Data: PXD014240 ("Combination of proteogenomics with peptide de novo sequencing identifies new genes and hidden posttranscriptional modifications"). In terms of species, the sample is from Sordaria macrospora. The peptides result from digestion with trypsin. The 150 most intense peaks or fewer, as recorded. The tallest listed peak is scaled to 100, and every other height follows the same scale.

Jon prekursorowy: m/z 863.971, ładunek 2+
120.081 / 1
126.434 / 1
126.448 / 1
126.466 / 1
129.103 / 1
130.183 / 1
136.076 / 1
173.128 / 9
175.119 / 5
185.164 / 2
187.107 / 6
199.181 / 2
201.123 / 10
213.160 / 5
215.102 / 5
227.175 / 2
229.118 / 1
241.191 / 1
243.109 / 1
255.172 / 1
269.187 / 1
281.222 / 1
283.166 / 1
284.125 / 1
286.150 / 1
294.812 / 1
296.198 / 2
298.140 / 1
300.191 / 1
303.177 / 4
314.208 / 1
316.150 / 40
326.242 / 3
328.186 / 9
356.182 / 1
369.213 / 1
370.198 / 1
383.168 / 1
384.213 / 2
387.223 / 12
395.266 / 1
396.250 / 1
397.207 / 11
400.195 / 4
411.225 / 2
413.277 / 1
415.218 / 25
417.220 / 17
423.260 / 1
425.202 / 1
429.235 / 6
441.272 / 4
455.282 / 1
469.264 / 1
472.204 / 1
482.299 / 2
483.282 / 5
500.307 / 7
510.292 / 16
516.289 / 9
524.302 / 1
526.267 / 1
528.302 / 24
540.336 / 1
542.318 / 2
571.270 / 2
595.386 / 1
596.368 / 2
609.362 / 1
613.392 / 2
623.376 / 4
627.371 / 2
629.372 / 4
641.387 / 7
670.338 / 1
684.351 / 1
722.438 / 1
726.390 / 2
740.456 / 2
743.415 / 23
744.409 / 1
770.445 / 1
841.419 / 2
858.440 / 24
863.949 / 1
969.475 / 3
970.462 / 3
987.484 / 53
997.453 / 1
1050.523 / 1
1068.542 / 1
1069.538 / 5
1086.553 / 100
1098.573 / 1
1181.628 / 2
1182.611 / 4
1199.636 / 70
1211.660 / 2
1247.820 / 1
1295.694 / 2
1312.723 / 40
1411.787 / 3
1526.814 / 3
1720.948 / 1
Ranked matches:
#1 SLDVLIVEDNLVNQR	0.99
Mods: none; Formula: C74H127N21O26; Calculated monoisotopic mass: 1725.9261 Da; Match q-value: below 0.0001; Protein's organism: Sordaria macrospora; Neutral mass: 1725.927 Da
Labelled peaks:
| m/z | ion |
|---|---|
| 175.119 | y1 |
| 303.177 | y2 |
| 417.220 | y3 |
| 516.289 | y4 |
| 629.372 | y5 |
| 743.415 | y6 |
| 858.440 | y7 |
| 987.484 | y8 |
| 1086.553 | y9 |
| 1199.636 | y10 |
| 1312.723 | y11 |
| 1411.787 | y12 |
| 1526.814 | y13 |
| 201.123 | b2 |
| 316.150 | b3 |
| 415.218 | b4 |
| 528.302 | b5 |
| 641.387 | b6 |
| 740.456 | b7 |
| 1098.573 | b10 |
| 1211.660 | b11 |
| 286.150 | y2-NH3 |
| 400.195 | y3-NH3 |
| 726.390 | y6-NH3 |
| 841.419 | y7-NH3 |
| 969.475 | y8-H2O |
| 970.462 | y8-NH3 |
| 1068.542 | y9-H2O |
| 1181.628 | y10-H2O |
| 1182.611 | y10-NH3 |
| 1295.694 | y11-NH3 |
| 298.140 | b3-H2O |
| 397.207 | b4-H2O |
| 510.292 | b5-H2O |
| 623.376 | b6-H2O |
| 722.438 | b7-H2O |
| 173.128 | a2 |
| 387.223 | a4 |
| 500.307 | a5 |
| 613.392 | a6 |
| 185.164 | int VL-CO |
| 187.107 | int DV-CO |
| 199.181 | int LI-CO |
| 213.160 | int VL |
| 215.102 | int DV |
| 227.175 | int LI |
| 229.118 | int LD |
| 243.109 | int NQ |
| 326.242 | int VLI |
| 328.186 | int LDV |
| 441.272 | int LDVL |
| 455.282 | int LIVE |
| 472.204 | int EDNL |